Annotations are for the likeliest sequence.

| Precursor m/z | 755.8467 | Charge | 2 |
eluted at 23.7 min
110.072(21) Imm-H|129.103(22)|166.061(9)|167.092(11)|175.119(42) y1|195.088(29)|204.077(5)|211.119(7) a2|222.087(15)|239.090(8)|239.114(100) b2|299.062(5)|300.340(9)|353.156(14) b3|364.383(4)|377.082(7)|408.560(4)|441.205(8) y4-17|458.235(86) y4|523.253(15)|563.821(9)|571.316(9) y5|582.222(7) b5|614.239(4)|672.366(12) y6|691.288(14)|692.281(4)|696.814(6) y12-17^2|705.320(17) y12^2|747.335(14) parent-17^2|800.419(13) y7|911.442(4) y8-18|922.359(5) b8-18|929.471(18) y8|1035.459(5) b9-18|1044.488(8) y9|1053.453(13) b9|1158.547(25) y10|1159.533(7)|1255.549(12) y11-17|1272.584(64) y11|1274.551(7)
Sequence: THNNDEQTLPGER
Chance of being right: 0.99
Elemental formula: C60H95N21O25; Theoretical neutral mass: 1509.6808 Da; Mass error: -1.3 ppm; Explained intensity: 73%; Backbone bonds with an ion: 10 of 12; Protein match: Condensin-2 complex subunit D3 (Ncapd3, Q6ZQK0); Precursor neutral mass: 1509.679 Da; Order taken from the database: P10-E12

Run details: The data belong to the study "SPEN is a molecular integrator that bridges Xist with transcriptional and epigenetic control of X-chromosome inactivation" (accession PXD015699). Material from Mus musculus was analysed. Digested with trypsin. Mass spectrometer Q Exactive HF-X, fragmentation HCD.